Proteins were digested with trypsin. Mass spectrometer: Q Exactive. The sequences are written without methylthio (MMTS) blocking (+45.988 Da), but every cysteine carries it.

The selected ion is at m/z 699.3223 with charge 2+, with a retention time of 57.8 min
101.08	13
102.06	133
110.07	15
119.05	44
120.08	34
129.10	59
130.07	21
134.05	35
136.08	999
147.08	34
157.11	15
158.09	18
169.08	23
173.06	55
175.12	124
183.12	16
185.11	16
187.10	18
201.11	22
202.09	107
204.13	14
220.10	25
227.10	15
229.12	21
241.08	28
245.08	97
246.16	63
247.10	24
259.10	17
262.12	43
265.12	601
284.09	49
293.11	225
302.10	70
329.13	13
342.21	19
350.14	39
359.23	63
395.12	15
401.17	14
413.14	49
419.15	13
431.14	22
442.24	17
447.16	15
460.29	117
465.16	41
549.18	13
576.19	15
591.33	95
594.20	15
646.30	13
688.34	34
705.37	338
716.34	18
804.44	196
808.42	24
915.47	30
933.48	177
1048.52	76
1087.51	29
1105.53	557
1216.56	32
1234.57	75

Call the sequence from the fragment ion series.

At charge 2+, a precursor m/z of 699.3223 gives a neutral mass of 1396.630 Da.

y ions in order from the C-terminus, measured from water plus a proton (19.018):
y1 175.12: +156.10 = R
y2 246.16: +71.04 = A
y4 460.29: +214.13 = a gap that fits L/I + T (order open)
y5 591.33: +131.04 = M
y6 705.37: +114.04 = N
y7 804.44: +99.07 = V
y8 933.48: +129.04 = E
y9 1048.52: +115.04 = D
y10 1105.53: +57.01 = G
y11 1234.57: +129.04 = E
From the last y ion to the whole peptide (MH+): 163.07 = Y

For the b series, read from the N-terminus and start from a proton (1.007):
b2 293.11: +292.10 = a gap that fits E + Y (order open)
b3 350.14: +57.03 = G
b4 465.16: +115.02 = D
b5 594.20: +129.04 = E

These singly charged ions give only part of the sequence: YEGDEVNM{214.13}AR.

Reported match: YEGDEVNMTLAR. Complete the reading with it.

214.13 Da is TL, whose residues add up to 214.132.
Total: 1396.629 Da calculated, 1396.630 Da from the precursor.

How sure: high, 99%
Labelled peaks: y1 = 175.12 | y2 = 246.16 | y4 = 460.29 | y5 = 591.33 | y6 = 705.37 | y7 = 804.44 | y8 = 933.48 | y9 = 1048.52 | y10 = 1105.53 | y11 = 1234.57 | b2 = 293.11 | b3 = 350.14 | b4 = 465.16 | b5 = 594.20 | y1-NH3 = 158.09 | y6-NH3 = 688.34 | y8-H2O = 915.47 | y10-H2O = 1087.51 | y11-H2O = 1216.56 | b4-H2O = 447.16 | b5-H2O = 576.19 | a2 = 265.12 | internal EV = 229.12 | internal EGD-H2O = 284.09 | internal EGD = 302.10 | internal EGDE = 431.14 | imm E = 102.06 | imm Y = 136.08